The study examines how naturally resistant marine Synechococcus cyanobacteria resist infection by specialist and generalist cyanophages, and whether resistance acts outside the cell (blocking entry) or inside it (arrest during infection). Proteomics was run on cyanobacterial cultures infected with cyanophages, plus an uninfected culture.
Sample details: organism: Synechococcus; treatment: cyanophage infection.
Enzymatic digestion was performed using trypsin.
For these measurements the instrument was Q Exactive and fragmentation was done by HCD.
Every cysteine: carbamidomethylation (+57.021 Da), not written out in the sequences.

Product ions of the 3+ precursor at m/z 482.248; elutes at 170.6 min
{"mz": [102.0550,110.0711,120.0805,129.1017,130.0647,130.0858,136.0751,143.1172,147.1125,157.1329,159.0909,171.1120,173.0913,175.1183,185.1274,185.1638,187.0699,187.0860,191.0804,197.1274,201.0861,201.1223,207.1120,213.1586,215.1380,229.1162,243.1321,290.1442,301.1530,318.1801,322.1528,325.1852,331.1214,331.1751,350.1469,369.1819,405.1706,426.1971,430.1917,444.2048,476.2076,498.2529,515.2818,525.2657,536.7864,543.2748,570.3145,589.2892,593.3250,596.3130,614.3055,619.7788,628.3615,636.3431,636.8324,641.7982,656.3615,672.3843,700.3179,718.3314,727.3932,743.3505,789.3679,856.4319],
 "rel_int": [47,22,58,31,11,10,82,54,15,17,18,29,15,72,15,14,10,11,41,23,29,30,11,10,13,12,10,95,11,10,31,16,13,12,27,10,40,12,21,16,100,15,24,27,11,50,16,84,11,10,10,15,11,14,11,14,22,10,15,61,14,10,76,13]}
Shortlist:
1) IGSGEVIAELADDR (prob. 99%)
Chemical formula: C60H101N17O24
Calculated mass: 1443.7205 Da
Explained intensity: 63%
Bond coverage: 10 of 13
Residues whose order the peaks leave open: I1-G2, S3-E5
Annotated peaks: {"102.0550": "imm(E)", "143.1172": "a2", "157.1329": "int(IA-CO)", "171.1120": "b2", "173.0913": "int(AE-CO)", "175.1183": "y1", "185.1274": "int(IA)", "185.1638": "int(VI-CO)", "187.0699": "int(GE)", "201.0861": "int(AE)", "201.1223": "int(EV-CO)", "213.1586": "int(VI)", "215.1380": "int(EL-CO)", "229.1162": "int(EV)", "243.1321": "int(EL)", "290.1442": "y2", "331.1214": "int(GSGE)", "405.1706": "y3", "426.1971": "b5-H2O", "444.2048": "b5", "476.2076": "y4", "515.2818": "a6", "525.2657": "b6-H2O", "543.2748": "b6", "589.2892": "y5", "628.3615": "a7", "656.3615": "b7", "700.3179": "y6-H2O", "718.3314": "y6", "727.3932": "b8", "789.3679": "y7", "856.4319": "b9"}